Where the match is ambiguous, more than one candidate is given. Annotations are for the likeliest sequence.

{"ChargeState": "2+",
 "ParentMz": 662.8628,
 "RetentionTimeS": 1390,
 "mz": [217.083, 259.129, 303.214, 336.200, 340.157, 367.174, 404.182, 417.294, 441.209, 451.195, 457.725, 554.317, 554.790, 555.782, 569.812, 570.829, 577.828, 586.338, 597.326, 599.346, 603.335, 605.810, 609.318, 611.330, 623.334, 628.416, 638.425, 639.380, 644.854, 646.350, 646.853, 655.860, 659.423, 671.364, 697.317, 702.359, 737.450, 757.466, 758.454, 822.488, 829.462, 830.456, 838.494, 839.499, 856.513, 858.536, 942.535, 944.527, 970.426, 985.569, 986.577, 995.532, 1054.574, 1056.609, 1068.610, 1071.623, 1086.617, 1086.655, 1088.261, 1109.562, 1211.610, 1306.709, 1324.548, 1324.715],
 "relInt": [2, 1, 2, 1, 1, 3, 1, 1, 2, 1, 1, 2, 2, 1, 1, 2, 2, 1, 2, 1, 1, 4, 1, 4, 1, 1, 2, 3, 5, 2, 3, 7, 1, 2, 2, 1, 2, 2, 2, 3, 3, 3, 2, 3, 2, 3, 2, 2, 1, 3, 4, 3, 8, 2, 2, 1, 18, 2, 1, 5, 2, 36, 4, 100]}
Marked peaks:
y5+ 628.416
y6+ +E 757.466
y8+ +EV 985.569
y9+ +T 1086.617
b6+ 697.317
y7-NH3+ 839.499
y9-H2O+ 1068.610
y10-H2O++ 603.335
b4-H2O+ 451.195
precursor+ 1324.715
Top candidate: THTEVELLVQR
Confidence: probable, 90%
Mods: none
Calculated monoisotopic mass: 1323.7147 Da
Precursor error: -2.7 ppm
Bonds covered: 4 of 10
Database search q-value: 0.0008
Precursor neutral mass: 1323.711 Da
Stretches of unproven order: T1-H2, E4-V5, L7-R11

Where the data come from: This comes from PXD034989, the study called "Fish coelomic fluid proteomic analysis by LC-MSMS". The sample: organism: Oncorhynchus mykiss. The sample was digested using trypsin. MS/MS acquired on timsTOF Pro.